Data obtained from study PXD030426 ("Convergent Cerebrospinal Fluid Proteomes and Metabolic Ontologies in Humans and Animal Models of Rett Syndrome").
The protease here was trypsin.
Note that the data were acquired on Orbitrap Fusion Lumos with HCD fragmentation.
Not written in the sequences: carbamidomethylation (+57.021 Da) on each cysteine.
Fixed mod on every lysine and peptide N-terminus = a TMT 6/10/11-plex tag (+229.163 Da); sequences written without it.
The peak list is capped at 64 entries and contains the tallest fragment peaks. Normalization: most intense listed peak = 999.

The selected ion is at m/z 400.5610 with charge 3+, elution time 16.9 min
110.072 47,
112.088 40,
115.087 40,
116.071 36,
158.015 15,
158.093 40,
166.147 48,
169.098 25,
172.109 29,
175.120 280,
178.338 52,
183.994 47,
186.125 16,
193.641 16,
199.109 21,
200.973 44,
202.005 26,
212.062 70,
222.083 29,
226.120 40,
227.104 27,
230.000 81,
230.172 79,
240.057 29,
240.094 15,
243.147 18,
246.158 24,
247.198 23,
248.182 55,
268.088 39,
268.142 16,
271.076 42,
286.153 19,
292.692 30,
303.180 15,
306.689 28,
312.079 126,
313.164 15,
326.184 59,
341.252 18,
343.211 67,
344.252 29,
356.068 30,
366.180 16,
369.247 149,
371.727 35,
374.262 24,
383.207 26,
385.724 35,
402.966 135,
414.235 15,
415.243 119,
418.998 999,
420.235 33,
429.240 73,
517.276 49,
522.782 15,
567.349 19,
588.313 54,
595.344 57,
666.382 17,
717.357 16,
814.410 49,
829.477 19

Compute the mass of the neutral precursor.
Applying (m/z − 1.00728) × 3 yields 1198.661 Da.

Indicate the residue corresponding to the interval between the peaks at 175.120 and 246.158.
Subtraction gives 71.038, which matches the residue mass of alanine (A) (71.037).

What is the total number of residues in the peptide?
Length: 9 residues.

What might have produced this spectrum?
RPEASSPAR (very strong)

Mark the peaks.
175.120 y1; 230.172 whole tag; 429.240 b6++; 343.211 y3; 326.184 y3-NH3; 595.344 b3-NH3; 588.313 y6; 517.276 y5; 814.410 y8; 112.088 immonium R-NH3; 158.093 y1-NH3; 385.724 b5++; 420.235 b6-H2O++; 172.109 y3++; 306.689 b3++; 246.158 y2; 666.382 b4-NH3; 193.641 b1++; 717.357 y7

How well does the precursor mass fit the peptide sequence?
m/z (calc) = 400.5613; error = -0.8 ppm.

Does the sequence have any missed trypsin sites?
Count: 0.

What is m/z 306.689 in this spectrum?
m/z 306.689 is due to b3++, that is, the first 3 residues (RPE), charge 2+.

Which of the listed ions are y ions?
y1, y2, y3, y5, y6, y7 and y8.